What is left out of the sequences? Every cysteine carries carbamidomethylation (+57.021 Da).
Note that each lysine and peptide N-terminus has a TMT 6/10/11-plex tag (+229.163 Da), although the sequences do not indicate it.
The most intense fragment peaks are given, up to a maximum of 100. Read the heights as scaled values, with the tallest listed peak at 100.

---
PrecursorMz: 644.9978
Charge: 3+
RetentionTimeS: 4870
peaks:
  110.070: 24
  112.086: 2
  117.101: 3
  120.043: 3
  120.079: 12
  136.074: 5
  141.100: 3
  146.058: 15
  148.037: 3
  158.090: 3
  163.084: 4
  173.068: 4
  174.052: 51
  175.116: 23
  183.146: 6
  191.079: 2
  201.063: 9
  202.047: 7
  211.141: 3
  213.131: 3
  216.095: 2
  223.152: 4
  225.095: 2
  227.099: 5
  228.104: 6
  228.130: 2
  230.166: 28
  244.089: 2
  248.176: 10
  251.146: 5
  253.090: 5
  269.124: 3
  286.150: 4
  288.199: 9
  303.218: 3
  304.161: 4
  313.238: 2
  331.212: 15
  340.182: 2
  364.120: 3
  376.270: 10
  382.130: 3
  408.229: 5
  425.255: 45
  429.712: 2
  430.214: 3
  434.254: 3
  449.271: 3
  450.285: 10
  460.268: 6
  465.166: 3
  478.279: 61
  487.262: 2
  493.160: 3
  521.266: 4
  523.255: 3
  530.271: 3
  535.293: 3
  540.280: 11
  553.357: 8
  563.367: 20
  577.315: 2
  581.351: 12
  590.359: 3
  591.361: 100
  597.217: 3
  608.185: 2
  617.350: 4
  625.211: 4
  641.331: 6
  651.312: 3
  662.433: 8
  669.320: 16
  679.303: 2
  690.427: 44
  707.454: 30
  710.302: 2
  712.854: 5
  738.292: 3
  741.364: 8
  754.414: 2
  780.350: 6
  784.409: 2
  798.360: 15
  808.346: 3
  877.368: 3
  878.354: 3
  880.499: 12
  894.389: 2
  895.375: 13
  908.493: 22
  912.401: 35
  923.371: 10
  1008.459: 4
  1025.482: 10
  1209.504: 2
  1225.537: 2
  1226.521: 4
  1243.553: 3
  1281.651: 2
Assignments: 110.070 [imm. H] | 112.086 [imm. R-NH3] | 120.079 [imm. F] | 158.090 [y1-NH3+] | 175.116 [y1+] | 213.131 [y3++] | 216.095 [internal NE-CO] | 223.152 [internal HL-CO] | 225.095 [internal DH-CO] | 228.130 [internal IN] | 230.166 [cleaved tag] | 244.089 [internal NE] | 251.146 [internal HL] | 253.090 [internal DH] | 288.199 [y2+] | 303.218 [a1+] | 331.212 [b1+] | 364.120 [internal EDH-H2O] | 382.130 [internal EDH] | 408.229 [y3-NH3+] | 425.255 [y3+] | 450.285 [a2+] | 460.268 [b2-H2O+] | 478.279 [b2+] | 523.255 [y4-NH3+] | 540.280 [y4+] | 563.367 [a3+] | 591.361 [b3+] | 651.312 [y5-H2O+] | 662.433 [a4+] | 669.320 [y5+] | 690.427 [b4+] | 780.350 [y6-H2O+] | 798.360 [y6+] | 880.499 [a5+] | 894.389 [y7-H2O+] | 895.375 [y7-NH3+] | 908.493 [b5+] | 912.401 [y7+] | 1008.459 [y8-NH3+] | 1025.482 [y8+] | 1225.537 [y9-H2O+] | 1226.521 [y9-NH3+] | 1243.553 [y9+]
Rank 1: TFLVW(diox)INEEDHLR, probable
Modifications: dioxidation on W5; Formula: C85[13C]4H134N21[15N]O26; Cleavages seen: 12 of 12; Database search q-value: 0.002; From protein: Creatine kinase B-type (Ckb, Q04447); Position in protein: 224-236; Taxon: Mus musculus; Measured neutral mass: 1931.972 Da; Residues whose order the peaks leave open: none

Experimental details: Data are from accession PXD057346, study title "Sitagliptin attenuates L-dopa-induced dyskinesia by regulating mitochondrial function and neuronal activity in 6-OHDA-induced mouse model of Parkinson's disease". Origin (species): Mus musculus. Experimental condition: run type: fraction series; material: striatum; mixed conditions: vehicle + L-dopa and sitagliptin + L-dopa; fraction: fraction 09. Enzyme used for proteolysis: trypsin. Instrument and fragmentation method: Orbitrap Exploris 240, HCD.